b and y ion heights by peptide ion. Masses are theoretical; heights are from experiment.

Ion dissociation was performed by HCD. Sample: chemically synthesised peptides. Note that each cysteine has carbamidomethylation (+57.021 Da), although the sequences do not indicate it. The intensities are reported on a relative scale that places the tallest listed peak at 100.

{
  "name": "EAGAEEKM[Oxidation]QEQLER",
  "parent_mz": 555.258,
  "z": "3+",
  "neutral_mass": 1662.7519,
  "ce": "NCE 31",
  "mz_array": [175.1190, 201.0870, 209.1264, 258.1085, 304.1616, 329.1456, 417.2456, 475.2240, 539.2715, 545.3042, 603.7928, 668.3141, 674.3468, 703.8326, 715.3257, 732.3434, 767.8619, 802.4053, 949.4407, 1077.5358, 1206.5784],
  "intensity_array": [34, 26, 1, 26, 28, 2, 53, 4, 49, 95, 52, 61, 47, 17, 2, 100, 13, 38, 27, 5, 1],
  "ann": ["y1", "b2", "y3++", "b3", "y2", "b4", "y3", "y7++", "y8++", "y4", "y9++", "y10++", "y5", "y11++", "b7", "y12++", "y13++", "y6", "y7", "y8", "y9"]
}

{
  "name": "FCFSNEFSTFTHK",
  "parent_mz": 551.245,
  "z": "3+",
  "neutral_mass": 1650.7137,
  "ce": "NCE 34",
  "mz_array": [147.1128, 284.1717, 308.1064, 317.1714, 360.6874, 385.2194, 455.1747, 498.7429, 532.2878, 542.2068, 599.2804, 633.3355, 656.2497, 720.3675, 785.2923, 867.4359, 996.4785, 1110.5215, 1197.5535],
  "intensity_array": [25, 53, 62, 4, 5, 39, 13, 4, 29, 5, 4, 37, 8, 100, 27, 42, 13, 12, 18],
  "ann": ["y1", "y2", "b2", "y5++", "y6++", "y3", "b3", "y8++", "y4", "b4", "y10++", "y5", "b5", "y6", "b6", "y7", "y8", "y9", "y10"]
}

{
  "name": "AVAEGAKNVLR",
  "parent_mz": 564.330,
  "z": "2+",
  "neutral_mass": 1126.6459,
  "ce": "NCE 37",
  "mz_array": [171.1128, 175.1190, 242.1499, 288.2030, 315.2083, 350.7269, 371.1925, 379.2376, 387.2714, 428.2140, 443.7589, 479.2774, 501.3144, 528.8116, 629.4093, 700.4464, 757.4679, 886.5105, 957.5476, 1056.6160],
  "intensity_array": [55, 25, 16, 6, 3, 3, 2, 16, 6, 2, 12, 41, 25, 9, 21, 14, 82, 41, 100, 2],
  "ann": ["b2", "y1", "b3", "y2", "y5++", "y6++", "b4", "y7++", "y3", "b5", "y8++", "y9++", "y4", "y10++", "y5", "y6", "y7", "y8", "y9", "y10"]
}

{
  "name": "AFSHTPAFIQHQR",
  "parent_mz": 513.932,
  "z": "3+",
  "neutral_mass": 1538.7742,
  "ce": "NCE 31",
  "mz_array": [175.1190, 219.1128, 220.6219, 284.6512, 303.1775, 306.1448, 341.1932, 356.6743, 414.7274, 430.2085, 440.2365, 443.2037, 450.2459, 498.7723, 544.2514, 549.2961, 568.2950, 617.8256, 619.3093, 641.3042, 661.3416, 681.3791, 712.3413, 734.8759, 828.4475, 859.4097, 899.4846, 972.4938, 996.5374, 1097.5851, 1100.5524],
  "intensity_array": [16, 18, 13, 2, 23, 4, 15, 2, 11, 2, 72, 7, 5, 42, 32, 43, 100, 13, 2, 8, 24, 33, 33, 5, 18, 41, 10, 8, 54, 11, 5],
  "ann": ["y1", "b2", "y3++", "y4++", "y2", "b3", "y5++", "b7++", "y6++", "b8++", "y3", "b4", "y7++", "y8++", "b5", "y9++", "y4", "y10++", "b11++", "b6", "y11++", "y5", "b7", "y12++", "y6", "b8", "y7", "b9", "y8", "y9", "b10"]
}

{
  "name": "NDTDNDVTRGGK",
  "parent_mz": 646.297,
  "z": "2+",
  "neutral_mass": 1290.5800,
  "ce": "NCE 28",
  "mz_array": [147.1128, 204.1343, 230.0771, 261.1557, 331.1248, 417.2568, 423.7250, 446.1518, 481.2385, 518.3045, 531.7623, 560.1947, 573.2445, 589.2758, 617.3729, 675.2216, 732.3999, 846.4428, 961.4697, 1031.4388, 1062.5175, 1088.4603, 1145.4818, 1177.5443],
  "intensity_array": [11, 4, 38, 14, 10, 8, 12, 18, 5, 23, 100, 2, 2, 33, 29, 11, 17, 35, 36, 9, 30, 3, 6, 2],
  "ann": ["y1", "y2", "b2", "y3", "b3", "y4", "y8++", "b4", "y9++", "y5", "y10++", "b5", "b11++", "y11++", "y6", "b6", "y7", "y8", "y9", "b9", "y10", "b10", "b11", "y11"]
}

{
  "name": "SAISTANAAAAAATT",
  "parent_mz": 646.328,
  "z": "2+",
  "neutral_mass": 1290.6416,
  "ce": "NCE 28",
  "mz_array": [120.0655, 159.0764, 221.1132, 272.1605, 292.1503, 359.1925, 363.1874, 434.2245, 460.2402, 505.2617, 531.2773, 576.2988, 645.3203, 647.3359, 716.3574, 787.3945, 858.4316, 929.4687, 933.4636, 1000.5058, 1020.4956, 1071.5430],
  "intensity_array": [27, 39, 100, 60, 10, 25, 5, 7, 6, 6, 12, 5, 5, 3, 17, 14, 19, 22, 6, 17, 3, 12],
  "ann": ["y1", "b2", "y2", "b3", "y3", "b4", "y4", "y5", "b5", "y6", "b6", "y7", "b7", "y8", "b8", "b9", "b10", "b11", "y11", "b12", "y12", "b13"]
}

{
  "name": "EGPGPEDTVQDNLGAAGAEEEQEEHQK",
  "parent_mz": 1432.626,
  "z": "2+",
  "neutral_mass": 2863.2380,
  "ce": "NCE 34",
  "mz_array": [275.1714, 284.1241, 412.2303, 541.2729, 670.3155, 798.3741, 927.4166, 1056.4592, 1256.5389, 1313.5604, 1384.5975, 1512.6561, 1625.7401],
  "intensity_array": [28, 27, 59, 56, 52, 33, 43, 35, 39, 100, 61, 57, 36],
  "ann": ["y2", "b3", "y3", "y4", "y5", "y6", "y7", "y8", "y10", "y11", "y12", "y14", "y15"]
}

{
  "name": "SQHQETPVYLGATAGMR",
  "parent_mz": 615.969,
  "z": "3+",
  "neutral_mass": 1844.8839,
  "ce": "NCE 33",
  "mz_array": [175.1190, 216.0979, 306.1594, 353.1568, 356.1565, 363.1809, 404.6828, 434.2180, 454.2170, 481.2154, 535.2657, 535.7487, 592.2908, 606.3028, 610.2579, 620.8015, 663.3243, 711.3057, 776.4083, 808.3584, 907.4268, 939.4717, 1038.5400, 1070.4901, 1135.5929],
  "intensity_array": [7, 1, 1, 4, 2, 9, 10, 11, 4, 6, 18, 7, 1, 15, 8, 2, 100, 22, 26, 2, 28, 20, 2, 14, 1],
  "ann": ["y1", "b2", "y2", "b3", "b6++", "y3", "b7++", "y4", "b8++", "b4", "y5", "b9++", "b10++", "y6", "b5", "b11++", "y7", "b6", "y8", "b7", "b8", "y9", "y10", "b9", "y11"]
}

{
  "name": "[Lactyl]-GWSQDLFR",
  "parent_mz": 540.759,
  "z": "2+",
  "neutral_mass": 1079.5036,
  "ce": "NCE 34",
  "mz_array": [130.0499, 175.1190, 316.1292, 322.1874, 403.1612, 435.2714, 550.2984, 678.3569, 765.3890, 951.4683],
  "intensity_array": [2, 24, 20, 18, 3, 32, 32, 33, 100, 2],
  "ann": ["b1", "y1", "b2", "y2", "b3", "y3", "y4", "y5", "y6", "y7"]
}

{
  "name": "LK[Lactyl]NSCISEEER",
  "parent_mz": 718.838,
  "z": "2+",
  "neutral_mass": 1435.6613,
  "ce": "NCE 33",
  "mz_array": [175.1190, 304.1616, 314.2074, 428.2504, 433.2041, 515.2824, 562.2467, 649.2787, 762.3629],
  "intensity_array": [93, 28, 100, 26, 25, 33, 15, 95, 56],
  "ann": ["y1", "y2", "b2", "b3", "y3", "b4", "y4", "y5", "y6"]
}